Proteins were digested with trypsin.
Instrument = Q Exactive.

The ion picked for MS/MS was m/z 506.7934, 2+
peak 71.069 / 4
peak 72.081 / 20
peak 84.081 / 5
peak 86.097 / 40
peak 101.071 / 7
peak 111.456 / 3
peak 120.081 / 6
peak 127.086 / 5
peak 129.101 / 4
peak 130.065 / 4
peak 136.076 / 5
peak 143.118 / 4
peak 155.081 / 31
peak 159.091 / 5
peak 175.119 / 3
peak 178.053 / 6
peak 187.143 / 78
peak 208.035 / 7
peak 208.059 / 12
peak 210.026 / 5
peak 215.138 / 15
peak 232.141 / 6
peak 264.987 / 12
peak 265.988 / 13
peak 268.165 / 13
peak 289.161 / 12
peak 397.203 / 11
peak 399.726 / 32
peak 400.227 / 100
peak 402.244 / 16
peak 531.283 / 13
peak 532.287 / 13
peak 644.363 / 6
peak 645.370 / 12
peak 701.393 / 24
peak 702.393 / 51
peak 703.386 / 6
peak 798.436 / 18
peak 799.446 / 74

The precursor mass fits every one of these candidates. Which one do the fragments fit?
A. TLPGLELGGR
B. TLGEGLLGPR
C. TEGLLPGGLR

(A)
Count the b and y ions that match: 10 for A, 4 for B and 2 for C.

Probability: 0.99
Assigned peaks:
86.097 imm L/I
175.119 y1
187.143 a2
215.138 b2
232.141 y2
268.165 internal LPG
289.161 y3
397.203 internal PGLE
399.726 y8(2+)
402.244 y4
531.283 y5
644.363 y6
701.393 y7
798.436 y8